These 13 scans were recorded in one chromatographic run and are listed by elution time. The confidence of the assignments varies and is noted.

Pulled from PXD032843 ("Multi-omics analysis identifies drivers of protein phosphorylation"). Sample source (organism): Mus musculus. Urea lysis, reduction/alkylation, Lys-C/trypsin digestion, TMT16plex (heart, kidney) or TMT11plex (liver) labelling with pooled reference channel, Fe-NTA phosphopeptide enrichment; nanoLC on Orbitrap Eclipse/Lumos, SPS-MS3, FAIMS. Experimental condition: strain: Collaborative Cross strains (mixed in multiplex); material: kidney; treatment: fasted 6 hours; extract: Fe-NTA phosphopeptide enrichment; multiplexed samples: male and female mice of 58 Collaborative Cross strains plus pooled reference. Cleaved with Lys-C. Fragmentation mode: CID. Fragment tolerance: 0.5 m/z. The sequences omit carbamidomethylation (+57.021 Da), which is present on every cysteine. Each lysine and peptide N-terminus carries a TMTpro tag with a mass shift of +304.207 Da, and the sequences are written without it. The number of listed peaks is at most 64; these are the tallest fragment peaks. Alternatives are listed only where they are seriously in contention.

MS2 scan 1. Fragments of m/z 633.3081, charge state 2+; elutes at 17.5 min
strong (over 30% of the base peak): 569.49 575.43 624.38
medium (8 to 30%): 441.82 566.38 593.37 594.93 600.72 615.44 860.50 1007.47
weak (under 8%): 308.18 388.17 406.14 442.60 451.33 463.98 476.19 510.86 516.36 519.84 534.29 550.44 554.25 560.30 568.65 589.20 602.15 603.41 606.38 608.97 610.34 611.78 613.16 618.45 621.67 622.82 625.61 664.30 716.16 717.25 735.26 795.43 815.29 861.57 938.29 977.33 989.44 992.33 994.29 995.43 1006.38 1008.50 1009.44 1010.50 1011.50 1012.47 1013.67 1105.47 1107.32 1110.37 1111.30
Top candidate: not identified

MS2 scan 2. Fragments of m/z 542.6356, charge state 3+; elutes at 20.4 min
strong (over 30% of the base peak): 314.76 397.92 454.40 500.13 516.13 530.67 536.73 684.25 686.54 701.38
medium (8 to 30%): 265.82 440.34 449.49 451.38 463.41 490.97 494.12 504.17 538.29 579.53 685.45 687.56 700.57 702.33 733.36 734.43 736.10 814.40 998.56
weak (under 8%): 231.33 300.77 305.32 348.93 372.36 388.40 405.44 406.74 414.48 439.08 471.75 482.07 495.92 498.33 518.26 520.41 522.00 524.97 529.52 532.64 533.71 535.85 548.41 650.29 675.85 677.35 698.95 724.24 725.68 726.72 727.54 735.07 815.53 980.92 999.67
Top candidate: RS(+79.97)PSIYSK (high)
Mods: phosphorylation on S2
Mass error: +0.9 ppm
Species: Mus musculus
Peak labels:
454.40 → b5-H2O^2
536.73 → precursor-H2O^3
701.38 → y3
397.92 → b4-H2O^2
500.13 → y6^2
314.76 → b2^2
265.82 → b2-H3PO4^2
814.40 → y4
702.33 → y3 13C
490.97 → y6-H2O^2
451.38 → y1 or y5^2
998.56 → y6
538.29 → y2
463.41 → b5^2
579.53 → b7-H2O^2
495.92 → b6-H3PO4^2
999.67 → y6 13C
815.53 → y4 13C
406.74 → b4^2
520.41 → y2-H2O
414.48 → b5-H3PO4^2

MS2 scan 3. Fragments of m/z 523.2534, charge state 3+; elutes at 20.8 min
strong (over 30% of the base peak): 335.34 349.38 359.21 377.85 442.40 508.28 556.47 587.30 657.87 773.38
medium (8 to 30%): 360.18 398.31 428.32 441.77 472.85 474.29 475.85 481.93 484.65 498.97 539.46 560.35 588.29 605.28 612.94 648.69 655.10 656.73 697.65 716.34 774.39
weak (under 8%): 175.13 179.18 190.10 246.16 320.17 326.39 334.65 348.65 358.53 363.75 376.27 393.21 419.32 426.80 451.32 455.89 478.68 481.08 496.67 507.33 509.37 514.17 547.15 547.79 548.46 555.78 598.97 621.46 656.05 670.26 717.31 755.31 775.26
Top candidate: unknown

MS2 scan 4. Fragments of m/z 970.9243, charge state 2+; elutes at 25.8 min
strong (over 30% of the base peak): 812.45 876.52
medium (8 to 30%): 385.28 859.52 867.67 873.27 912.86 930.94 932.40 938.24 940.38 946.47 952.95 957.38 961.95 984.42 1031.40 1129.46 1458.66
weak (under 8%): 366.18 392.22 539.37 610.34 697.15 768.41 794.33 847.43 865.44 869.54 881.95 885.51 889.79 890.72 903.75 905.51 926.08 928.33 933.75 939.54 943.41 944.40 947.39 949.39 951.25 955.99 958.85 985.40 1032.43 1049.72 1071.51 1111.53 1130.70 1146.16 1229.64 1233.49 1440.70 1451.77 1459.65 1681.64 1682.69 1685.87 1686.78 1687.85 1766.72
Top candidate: not identified

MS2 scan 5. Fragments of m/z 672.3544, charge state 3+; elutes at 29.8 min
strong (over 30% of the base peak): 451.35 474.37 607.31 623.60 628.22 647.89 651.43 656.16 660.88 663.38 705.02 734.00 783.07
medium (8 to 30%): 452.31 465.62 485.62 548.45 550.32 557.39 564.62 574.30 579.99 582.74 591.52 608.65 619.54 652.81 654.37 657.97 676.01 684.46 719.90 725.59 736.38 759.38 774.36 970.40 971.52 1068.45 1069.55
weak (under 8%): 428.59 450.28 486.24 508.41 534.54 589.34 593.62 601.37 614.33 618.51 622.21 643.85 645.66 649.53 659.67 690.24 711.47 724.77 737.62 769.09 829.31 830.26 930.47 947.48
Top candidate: LSNAS(+79.97)PNPNEGVK (high)
Mods: phosphorylation on S5
Mass error: +1.6 ppm
Species: Mus musculus
Peak labels:
474.37 → y6^2
451.35 → y1
607.31 → y3
705.02 → b10^2
656.16 → b10-H3PO4^2
783.07 → b12^2
663.38 → y9^2
579.99 → y8^2
1068.45 → b7
970.40 → b7-H3PO4
684.46 → b11-H3PO4^2
591.52 → b9-H3PO4^2 or a3
485.62 → b7-H3PO4^2
654.37 → y9-H2O^2
452.31 → y1 13C
736.38 → y4
1069.55 → b7 13C
550.32 → y2
759.38 → b5-H3PO4
574.30 → b8-H2O^2
971.52 → b7-H3PO4 13C
614.33 → y9-H3PO4^2
601.37 → b3-H2O
947.48 → y6
589.34 → y3-H2O

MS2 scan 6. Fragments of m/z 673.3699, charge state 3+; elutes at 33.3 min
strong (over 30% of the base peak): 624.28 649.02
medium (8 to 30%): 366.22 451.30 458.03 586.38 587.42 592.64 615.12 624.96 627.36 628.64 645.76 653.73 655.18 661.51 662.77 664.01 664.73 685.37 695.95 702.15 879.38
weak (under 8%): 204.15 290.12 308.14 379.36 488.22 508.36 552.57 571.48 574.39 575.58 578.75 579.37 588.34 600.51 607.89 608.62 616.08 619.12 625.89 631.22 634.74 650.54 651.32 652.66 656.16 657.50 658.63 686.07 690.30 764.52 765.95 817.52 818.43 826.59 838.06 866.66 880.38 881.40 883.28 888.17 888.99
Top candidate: GRGSLAS(+79.97)GALDPTK (moderate) / GRGS(+79.97)LASGALDPTK (very low)
The peaks do not settle the modification site.
Species: Mus musculus
Peak labels for the first candidate:
649.02 → y3
702.15 → y12-H3PO4^2
685.37 → b11^2 or b12-H3PO4^2
451.30 → y1
764.52 → y4

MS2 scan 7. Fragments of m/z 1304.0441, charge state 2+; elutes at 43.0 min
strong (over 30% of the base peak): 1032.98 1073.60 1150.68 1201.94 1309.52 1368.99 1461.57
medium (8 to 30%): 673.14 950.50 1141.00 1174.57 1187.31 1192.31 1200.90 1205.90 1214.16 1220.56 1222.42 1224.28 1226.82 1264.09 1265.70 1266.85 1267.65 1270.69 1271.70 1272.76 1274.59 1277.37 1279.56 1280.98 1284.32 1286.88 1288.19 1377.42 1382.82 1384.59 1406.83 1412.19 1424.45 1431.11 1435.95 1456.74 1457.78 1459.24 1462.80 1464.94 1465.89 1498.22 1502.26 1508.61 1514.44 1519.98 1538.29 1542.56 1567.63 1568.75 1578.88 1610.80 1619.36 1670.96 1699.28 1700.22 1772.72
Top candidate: unidentified

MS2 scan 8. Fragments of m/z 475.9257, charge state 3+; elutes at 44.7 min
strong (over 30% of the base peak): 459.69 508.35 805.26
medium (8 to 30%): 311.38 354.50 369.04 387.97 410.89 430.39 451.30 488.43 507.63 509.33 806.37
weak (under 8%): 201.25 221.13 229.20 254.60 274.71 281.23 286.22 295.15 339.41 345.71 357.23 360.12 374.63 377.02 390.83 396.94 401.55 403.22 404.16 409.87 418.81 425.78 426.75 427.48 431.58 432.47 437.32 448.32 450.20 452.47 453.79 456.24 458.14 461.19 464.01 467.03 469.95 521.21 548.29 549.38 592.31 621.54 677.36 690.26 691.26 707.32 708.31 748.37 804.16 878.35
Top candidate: S(+79.97)FADIGK (moderate)
Peak labels:
459.69 → b5^2
508.35 → y2
805.26 → b4
451.30 → y1
311.38 → y3^2
410.89 → b5-H3PO4^2
509.33 → y2 13C
369.04 → y4^2
488.43 → b6^2
806.37 → b4 13C
354.50 → b4-H3PO4^2
707.32 → b4-H3PO4
690.26 → b3
403.22 → b4^2
452.47 → y1 13C
592.31 → b3-H3PO4
708.31 → b4-H3PO4 13C
691.26 → b3 13C

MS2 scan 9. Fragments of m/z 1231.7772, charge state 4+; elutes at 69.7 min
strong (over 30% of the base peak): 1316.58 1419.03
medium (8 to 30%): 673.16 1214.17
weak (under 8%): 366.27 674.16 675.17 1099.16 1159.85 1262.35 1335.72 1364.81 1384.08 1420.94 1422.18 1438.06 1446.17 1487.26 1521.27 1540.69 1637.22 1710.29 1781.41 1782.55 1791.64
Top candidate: no peptide assigned

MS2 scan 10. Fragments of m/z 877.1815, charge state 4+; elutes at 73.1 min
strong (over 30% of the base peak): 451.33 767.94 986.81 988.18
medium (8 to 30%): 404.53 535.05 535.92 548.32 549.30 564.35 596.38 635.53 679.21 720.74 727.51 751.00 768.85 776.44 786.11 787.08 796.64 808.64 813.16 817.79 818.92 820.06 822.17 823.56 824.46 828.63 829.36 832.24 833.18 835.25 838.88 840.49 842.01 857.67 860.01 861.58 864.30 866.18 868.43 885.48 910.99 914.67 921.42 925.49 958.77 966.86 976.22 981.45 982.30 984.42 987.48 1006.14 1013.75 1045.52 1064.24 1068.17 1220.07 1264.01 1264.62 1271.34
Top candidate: no peptide assigned

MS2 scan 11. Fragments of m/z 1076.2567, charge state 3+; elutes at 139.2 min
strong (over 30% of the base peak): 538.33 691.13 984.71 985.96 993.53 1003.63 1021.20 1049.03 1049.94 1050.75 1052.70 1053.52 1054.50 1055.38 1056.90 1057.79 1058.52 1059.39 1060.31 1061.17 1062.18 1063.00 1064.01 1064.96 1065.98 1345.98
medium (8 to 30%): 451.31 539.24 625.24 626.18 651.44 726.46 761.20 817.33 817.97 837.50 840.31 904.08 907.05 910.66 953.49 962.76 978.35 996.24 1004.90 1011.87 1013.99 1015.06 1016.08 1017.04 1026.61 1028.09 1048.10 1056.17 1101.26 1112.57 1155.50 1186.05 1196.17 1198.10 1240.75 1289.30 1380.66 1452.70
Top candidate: YSVWIGGSILASLSTFQQM(+15.99)WISK (high)
Mods: oxidation on M19
Mass error: +2.8 ppm
Peak labels:
538.33 → y2
1049.03 → b17-H2O^2
1058.52 → b17^2
984.71 → y5
1112.57 → y6
651.44 → y3
1380.66 → b10 or y22^2
953.49 → b5
761.20 → b12-H2O^2
840.31 → b4
837.50 → y4
1028.09 → y15-H2O^2
726.46 → b11^2
539.24 → y2 13C
1240.75 → y7
451.31 → y1

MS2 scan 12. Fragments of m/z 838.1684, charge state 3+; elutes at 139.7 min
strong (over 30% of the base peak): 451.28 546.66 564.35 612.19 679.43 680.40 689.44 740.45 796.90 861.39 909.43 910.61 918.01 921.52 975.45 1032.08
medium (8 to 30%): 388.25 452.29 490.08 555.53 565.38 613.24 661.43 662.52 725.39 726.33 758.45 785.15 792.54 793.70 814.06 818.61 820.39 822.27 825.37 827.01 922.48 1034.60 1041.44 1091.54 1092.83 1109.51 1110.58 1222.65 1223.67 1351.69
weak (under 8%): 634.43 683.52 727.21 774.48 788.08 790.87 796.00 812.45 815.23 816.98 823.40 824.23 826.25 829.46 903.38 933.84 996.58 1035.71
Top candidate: TATFAISILQQIELDLK (very high)
Mods: only the fixed ones
Mass error: +1.0 ppm
Species: Mus musculus
Peak labels:
451.28 → y1
796.90 → b12^2
861.39 → b13^2
918.01 → b14^2
975.45 → b15^2
679.43 → y3
1032.08 → b16^2
564.35 → y2
921.52 → y5
612.19 → b9^2
909.43 → b6
792.54 → y4
452.29 → y1 13C
1109.51 → b8
725.39 → b4
1222.65 → b9
565.38 → y2 13C
922.48 → y5 13C
1034.60 → y6
726.33 → b4 13C
793.70 → y4 13C
555.53 → b8^2
661.43 → y3-H2O
1035.71 → y6 13C
996.58 → b7
774.48 → y4-H2O

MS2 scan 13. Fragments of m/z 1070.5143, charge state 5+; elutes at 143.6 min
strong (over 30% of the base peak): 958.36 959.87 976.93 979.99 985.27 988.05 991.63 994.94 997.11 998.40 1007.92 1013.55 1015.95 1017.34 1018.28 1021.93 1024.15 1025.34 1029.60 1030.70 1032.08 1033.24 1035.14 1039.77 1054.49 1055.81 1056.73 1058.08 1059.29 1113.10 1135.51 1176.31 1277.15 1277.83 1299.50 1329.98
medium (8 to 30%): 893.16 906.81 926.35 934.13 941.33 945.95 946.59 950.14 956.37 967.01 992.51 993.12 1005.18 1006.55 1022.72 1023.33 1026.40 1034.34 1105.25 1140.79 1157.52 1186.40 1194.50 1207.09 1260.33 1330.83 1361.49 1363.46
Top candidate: no peptide assigned